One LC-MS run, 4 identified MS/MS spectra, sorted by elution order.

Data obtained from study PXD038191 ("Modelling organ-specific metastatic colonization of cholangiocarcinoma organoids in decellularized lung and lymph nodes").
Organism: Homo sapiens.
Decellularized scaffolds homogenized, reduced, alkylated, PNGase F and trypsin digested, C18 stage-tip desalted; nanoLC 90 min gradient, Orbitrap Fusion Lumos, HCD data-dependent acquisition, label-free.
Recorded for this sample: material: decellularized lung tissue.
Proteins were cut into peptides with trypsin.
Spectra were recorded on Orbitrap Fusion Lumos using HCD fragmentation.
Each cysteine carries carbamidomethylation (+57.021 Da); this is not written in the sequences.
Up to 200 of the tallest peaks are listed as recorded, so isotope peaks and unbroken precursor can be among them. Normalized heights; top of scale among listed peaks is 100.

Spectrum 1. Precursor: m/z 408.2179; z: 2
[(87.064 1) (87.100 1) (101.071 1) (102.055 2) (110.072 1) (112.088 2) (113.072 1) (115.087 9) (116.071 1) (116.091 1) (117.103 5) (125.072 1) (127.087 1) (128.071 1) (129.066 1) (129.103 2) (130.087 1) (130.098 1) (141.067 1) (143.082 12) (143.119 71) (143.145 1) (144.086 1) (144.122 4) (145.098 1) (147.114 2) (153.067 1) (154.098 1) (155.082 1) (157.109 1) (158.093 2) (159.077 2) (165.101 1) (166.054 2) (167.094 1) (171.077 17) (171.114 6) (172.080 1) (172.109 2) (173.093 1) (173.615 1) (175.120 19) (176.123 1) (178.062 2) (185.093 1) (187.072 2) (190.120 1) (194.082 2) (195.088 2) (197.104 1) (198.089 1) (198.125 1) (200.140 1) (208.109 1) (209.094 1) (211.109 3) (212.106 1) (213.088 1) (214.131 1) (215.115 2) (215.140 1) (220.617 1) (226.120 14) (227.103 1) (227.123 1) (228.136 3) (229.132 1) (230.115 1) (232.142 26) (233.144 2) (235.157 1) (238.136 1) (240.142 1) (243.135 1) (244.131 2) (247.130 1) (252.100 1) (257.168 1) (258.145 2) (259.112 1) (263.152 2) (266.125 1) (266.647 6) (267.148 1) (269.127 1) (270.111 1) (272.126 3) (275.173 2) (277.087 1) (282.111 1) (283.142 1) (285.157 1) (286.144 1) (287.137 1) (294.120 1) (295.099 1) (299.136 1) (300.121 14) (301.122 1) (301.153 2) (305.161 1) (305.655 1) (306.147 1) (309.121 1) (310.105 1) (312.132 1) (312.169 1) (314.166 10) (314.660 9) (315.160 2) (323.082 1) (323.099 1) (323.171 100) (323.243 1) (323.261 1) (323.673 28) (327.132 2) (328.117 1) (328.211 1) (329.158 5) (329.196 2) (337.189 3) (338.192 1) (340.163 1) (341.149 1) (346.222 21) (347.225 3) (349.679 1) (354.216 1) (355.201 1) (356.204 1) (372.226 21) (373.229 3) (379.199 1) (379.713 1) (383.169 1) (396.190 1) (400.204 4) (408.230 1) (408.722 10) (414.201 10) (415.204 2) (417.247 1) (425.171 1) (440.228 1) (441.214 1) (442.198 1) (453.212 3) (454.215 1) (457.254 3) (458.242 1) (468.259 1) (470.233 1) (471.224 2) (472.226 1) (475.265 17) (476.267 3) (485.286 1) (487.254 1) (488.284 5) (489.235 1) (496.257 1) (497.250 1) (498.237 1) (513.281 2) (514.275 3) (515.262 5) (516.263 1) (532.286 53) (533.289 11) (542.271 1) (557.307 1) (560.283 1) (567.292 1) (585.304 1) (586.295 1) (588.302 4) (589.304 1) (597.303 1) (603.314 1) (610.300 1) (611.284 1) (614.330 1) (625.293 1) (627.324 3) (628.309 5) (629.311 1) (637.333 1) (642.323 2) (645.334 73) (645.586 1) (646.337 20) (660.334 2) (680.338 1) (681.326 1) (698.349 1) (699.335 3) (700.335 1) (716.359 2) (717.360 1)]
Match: VQTDPQK (highly likely)
Molecular formula: C34H58N10O13 | Explained intensity: 7% | Bonds covered: 6 of 6
Fragment assignments: Imm-Q at 101.07, y(1)-18 at 129.10, y(1)-17 at 130.09, y(1) at 147.11, a(2) at 200.14, b(2)-17 at 211.11, b(2) at 228.14, y(4)^2 at 244.13, y(2)-17 at 258.15, y(2) at 275.17, y(5)-17^2 at 286.14, y(6)-18^2 at 349.68, y(3)-18 at 354.22, y(3)-17 at 355.20, y(3) at 372.23, y(3) isotope at 373.23, y(4) at 487.25, y(5) at 588.30, y(5) isotope at 589.30, y(6)-18 at 698.35, y(6)-17 at 699.34, y(6)-17 isotope at 700.34, y(6) at 716.36, y(6) isotope at 717.36

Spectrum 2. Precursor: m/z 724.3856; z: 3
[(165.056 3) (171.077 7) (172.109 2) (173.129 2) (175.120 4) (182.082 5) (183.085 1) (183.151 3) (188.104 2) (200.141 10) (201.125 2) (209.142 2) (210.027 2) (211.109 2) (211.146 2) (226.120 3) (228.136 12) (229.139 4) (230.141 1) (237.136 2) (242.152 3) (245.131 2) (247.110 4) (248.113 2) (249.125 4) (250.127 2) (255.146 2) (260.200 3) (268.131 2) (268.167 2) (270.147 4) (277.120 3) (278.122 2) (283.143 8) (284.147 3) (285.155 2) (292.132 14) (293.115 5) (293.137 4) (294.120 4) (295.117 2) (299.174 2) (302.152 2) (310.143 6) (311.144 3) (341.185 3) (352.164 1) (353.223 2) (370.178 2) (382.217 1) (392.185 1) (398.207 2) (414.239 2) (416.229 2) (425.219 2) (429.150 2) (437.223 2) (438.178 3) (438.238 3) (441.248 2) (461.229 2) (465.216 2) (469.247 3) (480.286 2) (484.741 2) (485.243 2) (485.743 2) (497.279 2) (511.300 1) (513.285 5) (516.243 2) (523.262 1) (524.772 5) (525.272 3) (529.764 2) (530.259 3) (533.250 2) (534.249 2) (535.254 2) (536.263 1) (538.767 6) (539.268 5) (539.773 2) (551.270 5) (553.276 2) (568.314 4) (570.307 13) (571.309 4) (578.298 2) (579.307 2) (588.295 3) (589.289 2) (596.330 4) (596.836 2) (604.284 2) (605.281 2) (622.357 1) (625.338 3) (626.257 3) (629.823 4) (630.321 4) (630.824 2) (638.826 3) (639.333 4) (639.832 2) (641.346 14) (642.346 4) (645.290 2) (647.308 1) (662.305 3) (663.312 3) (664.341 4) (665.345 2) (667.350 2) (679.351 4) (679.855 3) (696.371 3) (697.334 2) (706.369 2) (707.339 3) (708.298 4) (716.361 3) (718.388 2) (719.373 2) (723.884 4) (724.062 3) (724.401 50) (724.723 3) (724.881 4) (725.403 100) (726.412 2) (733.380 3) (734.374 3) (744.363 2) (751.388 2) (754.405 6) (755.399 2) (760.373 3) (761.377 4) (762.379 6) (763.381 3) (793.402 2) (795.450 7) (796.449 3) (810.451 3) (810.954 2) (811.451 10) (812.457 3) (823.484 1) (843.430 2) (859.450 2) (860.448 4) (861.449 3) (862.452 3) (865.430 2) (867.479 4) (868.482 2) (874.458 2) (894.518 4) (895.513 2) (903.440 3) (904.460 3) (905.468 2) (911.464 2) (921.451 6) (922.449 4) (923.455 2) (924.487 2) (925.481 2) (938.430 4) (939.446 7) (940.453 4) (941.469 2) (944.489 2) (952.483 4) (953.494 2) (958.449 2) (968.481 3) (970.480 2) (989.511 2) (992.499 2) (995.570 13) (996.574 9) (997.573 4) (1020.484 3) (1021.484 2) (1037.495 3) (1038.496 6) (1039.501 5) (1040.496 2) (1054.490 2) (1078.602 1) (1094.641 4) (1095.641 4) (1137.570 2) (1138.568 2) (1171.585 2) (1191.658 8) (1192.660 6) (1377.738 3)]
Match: DGQHLISSTHVTVAPFGYLK as its M+1 isotope (almost certain)
Molecular formula: C99H152N26O29 | Explained intensity: 18% | Bonds covered: 11 of 19
Fragment assignments: y(2) at 260.20, b(4) at 438.18, b(9)-18^2 at 461.23, y(4) at 480.29, b(10)-18^2 at 529.76, b(10)-17^2 at 530.26, b(5)-18 at 533.25, b(5)-18 isotope at 534.25, b(10)^2 at 538.77, b(10)^2 isotope at 539.27, b(10)^2 2nd isotope at 539.77, b(5) at 551.27, b(11)^2 at 588.30, b(12)-18^2 at 629.82, b(12)-18^2 isotope at 630.32, b(12)-18^2 2nd isotope at 630.82, b(12)^2 at 638.83, b(12)^2 isotope at 639.33, b(12)^2 2nd isotope at 639.83, b(6) at 664.34, b(6) isotope at 665.35, b(13)-18^2 at 679.35, b(13)-18^2 isotope at 679.86, precursor-17^3 at 718.39, b(7)-18 at 733.38, b(7) at 751.39, y(7) at 795.45, y(7) isotope at 796.45, y(15)^2 at 810.45, y(15)^2 isotope at 810.95, b(17)^2 at 874.46, y(8) at 894.52, b(9)-18 at 921.45, b(9)-18 isotope at 922.45, b(9)-18 2nd isotope at 923.46, y(9) at 995.57, y(9) isotope at 996.57, y(9) 2nd isotope at 997.57, y(10) at 1094.64, y(10) isotope at 1095.64

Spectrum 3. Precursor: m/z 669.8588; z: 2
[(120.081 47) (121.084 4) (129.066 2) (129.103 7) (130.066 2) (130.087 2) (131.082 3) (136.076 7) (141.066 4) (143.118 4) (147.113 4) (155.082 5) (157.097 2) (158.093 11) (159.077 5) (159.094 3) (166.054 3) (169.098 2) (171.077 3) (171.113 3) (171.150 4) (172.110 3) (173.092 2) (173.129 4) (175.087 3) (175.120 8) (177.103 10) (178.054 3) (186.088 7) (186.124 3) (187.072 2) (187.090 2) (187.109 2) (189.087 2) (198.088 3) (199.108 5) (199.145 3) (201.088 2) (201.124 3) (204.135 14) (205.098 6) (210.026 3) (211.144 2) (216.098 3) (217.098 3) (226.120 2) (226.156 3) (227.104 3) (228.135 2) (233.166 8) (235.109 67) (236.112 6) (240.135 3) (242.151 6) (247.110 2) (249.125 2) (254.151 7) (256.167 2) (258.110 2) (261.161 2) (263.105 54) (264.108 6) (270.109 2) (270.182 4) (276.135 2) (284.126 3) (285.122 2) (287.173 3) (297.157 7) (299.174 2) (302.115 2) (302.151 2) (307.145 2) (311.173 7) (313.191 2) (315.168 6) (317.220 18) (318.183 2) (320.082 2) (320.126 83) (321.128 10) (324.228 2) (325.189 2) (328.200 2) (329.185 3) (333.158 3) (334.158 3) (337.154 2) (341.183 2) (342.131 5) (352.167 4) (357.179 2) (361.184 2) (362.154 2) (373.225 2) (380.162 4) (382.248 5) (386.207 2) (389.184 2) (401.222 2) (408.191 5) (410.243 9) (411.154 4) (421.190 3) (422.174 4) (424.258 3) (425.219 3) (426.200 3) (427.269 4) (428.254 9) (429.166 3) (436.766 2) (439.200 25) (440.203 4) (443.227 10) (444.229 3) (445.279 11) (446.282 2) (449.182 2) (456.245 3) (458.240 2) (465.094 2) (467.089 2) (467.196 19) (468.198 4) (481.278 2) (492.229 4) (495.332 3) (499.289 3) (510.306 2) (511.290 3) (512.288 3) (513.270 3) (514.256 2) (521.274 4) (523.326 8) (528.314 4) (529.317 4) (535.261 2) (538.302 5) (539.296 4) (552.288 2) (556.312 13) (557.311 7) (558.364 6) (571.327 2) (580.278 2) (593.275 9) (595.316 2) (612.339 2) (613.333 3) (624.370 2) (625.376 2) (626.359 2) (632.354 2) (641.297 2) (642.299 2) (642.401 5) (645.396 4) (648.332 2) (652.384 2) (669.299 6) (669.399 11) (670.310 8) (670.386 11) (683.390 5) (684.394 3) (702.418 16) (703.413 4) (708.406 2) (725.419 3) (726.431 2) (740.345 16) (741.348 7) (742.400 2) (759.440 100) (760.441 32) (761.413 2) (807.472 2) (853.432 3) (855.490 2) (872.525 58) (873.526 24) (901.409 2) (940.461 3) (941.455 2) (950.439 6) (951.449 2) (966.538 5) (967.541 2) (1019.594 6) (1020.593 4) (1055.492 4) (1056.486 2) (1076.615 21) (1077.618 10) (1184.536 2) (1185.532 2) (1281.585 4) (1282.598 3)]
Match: N(+0.98)FGFIGGSLQIGK (almost certain)
Molecular formula: C62H95N15O18 | Explained intensity: 61% | Bonds covered: 11 of 12
Fragment assignments: Imm-F at 120.08, Imm-F isotope at 121.08, y(1)-18 at 129.10, y(1)-17 at 130.09, internal IG-28 at 143.12, y(1) at 147.11, internal IG at 171.11, internal SL-28 at 173.13, internal FG-28 at 177.10, y(2)-18 at 186.12, y(2)-17 at 187.11, internal SL at 201.12, y(2) at 204.14, internal FG at 205.10, internal IGG at 228.14, internal FI-28 at 233.17, a(2) at 235.11, a(2) isotope at 236.11, internal LQ at 242.15, internal FI at 261.16, b(2) at 263.11, b(2) isotope at 264.11, internal QIG at 299.17, b(3)-18 at 302.12, internal SLQ-18 at 311.17, internal IGGS at 315.17, y(3) at 317.22, internal GFI at 318.18, b(3) at 320.13, b(3) isotope at 321.13, internal SLQ at 329.19, internal FGF at 352.17, internal GSLQ at 386.21, y(4)-18 at 427.27, y(4)-17 at 428.25, y(9)^2 at 436.77, a(4) at 439.20, a(4) isotope at 440.20, y(4) at 445.28, y(4) isotope at 446.28, b(4)-18 at 449.18, b(4) at 467.20, b(4) isotope at 468.20, y(10)^2 at 510.31, a(5) at 552.29, y(5) at 558.36, b(5) at 580.28, y(6) at 645.40, y(7) at 702.42, y(8) at 759.44, y(8) isotope at 760.44, y(9)-17 at 855.49, y(9) at 872.53, y(9) isotope at 873.53, y(10) at 1019.59, y(10) isotope at 1020.59, y(11) at 1076.62, y(11) isotope at 1077.62

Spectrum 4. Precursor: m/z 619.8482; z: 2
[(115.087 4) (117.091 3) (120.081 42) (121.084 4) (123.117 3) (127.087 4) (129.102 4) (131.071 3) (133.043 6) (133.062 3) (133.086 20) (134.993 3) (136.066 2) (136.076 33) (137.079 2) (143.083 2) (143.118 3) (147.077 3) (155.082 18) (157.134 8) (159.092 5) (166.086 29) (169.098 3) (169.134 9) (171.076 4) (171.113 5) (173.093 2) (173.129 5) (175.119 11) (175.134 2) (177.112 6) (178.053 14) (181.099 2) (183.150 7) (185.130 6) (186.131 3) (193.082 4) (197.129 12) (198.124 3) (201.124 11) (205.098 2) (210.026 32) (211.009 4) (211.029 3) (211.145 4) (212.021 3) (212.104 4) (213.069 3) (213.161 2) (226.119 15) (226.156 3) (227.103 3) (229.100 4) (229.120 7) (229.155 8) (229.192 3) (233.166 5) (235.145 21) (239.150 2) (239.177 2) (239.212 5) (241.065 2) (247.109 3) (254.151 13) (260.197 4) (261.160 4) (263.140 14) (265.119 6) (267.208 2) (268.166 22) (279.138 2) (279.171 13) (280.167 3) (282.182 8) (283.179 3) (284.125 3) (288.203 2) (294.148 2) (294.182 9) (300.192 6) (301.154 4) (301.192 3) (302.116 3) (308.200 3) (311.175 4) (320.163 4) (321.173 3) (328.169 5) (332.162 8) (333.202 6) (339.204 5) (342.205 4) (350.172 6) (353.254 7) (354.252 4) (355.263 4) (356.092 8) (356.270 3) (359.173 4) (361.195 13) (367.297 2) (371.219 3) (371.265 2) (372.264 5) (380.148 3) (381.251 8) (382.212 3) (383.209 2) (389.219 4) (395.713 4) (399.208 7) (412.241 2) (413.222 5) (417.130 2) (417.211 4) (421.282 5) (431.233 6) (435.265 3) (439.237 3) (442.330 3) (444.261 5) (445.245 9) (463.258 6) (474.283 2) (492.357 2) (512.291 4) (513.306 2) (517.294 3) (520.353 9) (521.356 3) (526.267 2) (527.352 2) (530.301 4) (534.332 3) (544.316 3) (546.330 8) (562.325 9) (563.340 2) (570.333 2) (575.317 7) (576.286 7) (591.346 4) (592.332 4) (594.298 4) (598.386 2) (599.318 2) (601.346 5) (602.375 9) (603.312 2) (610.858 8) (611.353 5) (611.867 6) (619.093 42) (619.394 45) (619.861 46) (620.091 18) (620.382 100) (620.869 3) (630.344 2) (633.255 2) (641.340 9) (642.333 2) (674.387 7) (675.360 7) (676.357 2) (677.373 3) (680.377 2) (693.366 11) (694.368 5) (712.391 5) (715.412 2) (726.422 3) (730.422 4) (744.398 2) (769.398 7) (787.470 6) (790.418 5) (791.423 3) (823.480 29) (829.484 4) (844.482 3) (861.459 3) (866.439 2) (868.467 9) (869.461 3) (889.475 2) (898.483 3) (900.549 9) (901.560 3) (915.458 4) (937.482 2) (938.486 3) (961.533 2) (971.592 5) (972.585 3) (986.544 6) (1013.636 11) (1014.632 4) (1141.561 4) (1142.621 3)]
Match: YVSLVMPVALF (almost certain)
Molecular formula: C61H95N11O14S | Explained intensity: 23% | Bonds covered: 8 of 10
Fragment assignments: Imm-F at 120.08, Imm-F isotope at 121.08, Imm-Y at 136.08, Imm-Y isotope at 137.08, y(1) at 166.09, a(2) at 235.15, y(2)-18 at 261.16, b(2) at 263.14, internal PVA at 268.17, y(2) at 279.17, internal VSL-18 at 282.18, internal VSL at 300.19, internal VMP at 328.17, b(3)-18 at 332.16, b(3) at 350.17, internal PVAL at 381.25, internal MPVA at 399.21, internal SLVM at 431.23, a(4) at 435.27, b(4)-18 at 445.25, b(4) at 463.26, a(5) at 534.33, b(5)-18 at 544.32, y(5) at 546.33, b(5) at 562.33, b(6)-18 at 675.36, b(6)-18 isotope at 676.36, y(6) at 677.37, b(6) at 693.37, b(6) isotope at 694.37, b(7) at 790.42, b(7) isotope at 791.42